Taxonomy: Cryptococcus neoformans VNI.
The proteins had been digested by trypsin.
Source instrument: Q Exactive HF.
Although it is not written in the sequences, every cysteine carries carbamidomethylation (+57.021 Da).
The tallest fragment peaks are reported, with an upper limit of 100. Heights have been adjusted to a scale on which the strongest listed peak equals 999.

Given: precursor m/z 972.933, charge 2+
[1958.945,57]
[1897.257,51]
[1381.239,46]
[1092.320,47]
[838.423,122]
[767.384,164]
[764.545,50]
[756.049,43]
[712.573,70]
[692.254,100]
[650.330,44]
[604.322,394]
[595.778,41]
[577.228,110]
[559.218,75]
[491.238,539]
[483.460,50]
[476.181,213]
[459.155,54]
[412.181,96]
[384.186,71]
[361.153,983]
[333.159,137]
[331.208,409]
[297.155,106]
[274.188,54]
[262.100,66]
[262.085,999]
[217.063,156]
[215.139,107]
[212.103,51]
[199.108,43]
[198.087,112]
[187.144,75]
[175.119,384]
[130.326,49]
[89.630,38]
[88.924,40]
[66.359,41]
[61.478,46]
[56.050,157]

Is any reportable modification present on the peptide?
Yes: oxidation on M1.

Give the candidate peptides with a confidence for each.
{"M[+15.9949]NVDTDTQWAYLCGVR": "high, 99%"}

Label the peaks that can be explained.
175.12: y1, 274.19: y2, 331.21: y3, 491.24: y4, 604.32: y5, 767.38: y6, 838.42: y7, 262.09: b2, 361.15: b3, 476.18: b4, 577.23: b5, 692.25: b6, 198.09: b2-64, 297.16: b3-64, 412.18: b4-64, 459.16: b4-17, 559.22: b5-18, 333.16: a3

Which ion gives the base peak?
Assignment for m/z 262.085: b2, i.e. the first 2 residues (MN), charge 1+.

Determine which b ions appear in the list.
b2, b3, b4, b5 and b6.